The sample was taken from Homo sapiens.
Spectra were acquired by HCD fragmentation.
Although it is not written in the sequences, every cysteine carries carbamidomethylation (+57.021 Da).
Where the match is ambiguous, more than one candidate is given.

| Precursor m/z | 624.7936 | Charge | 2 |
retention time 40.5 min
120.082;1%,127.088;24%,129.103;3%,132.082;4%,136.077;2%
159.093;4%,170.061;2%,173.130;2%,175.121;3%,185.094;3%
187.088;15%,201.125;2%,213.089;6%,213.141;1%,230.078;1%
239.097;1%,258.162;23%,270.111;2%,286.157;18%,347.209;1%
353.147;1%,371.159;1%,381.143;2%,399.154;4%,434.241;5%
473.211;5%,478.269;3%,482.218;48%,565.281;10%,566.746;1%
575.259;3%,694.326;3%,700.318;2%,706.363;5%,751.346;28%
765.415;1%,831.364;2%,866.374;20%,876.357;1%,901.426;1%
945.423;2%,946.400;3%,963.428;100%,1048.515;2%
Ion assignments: [(175.121, "y1 +R"), (347.209, "y3 +TA"), (434.241, "y4 +S"), (565.281, "y5 +M"), (694.326, "y6 +E"), (751.346, "y7 +G"), (866.374, "y8 +D"), (963.428, "y9 +P"), (482.218, "y9^2"), (575.259, "y10^2 +W"), (286.157, "b2 +VW"), (945.423, "y9-18"), (946.400, "y9-17"), (473.211, "y9-18^2"), (566.746, "y10-17^2"), (258.162, "a2"), (185.094, "internal PD-28"), (213.089, "internal PD"), (270.111, "internal PDG"), (399.154, "internal PDGE"), (159.093, "immonium W")]
First choice: VWPDGEMSTAR - 0.99
Modifications: none
Elemental formula: C53H81N15O18S
Monoisotopic mass: 1247.5605 Da
Order taken from the database: T9-A10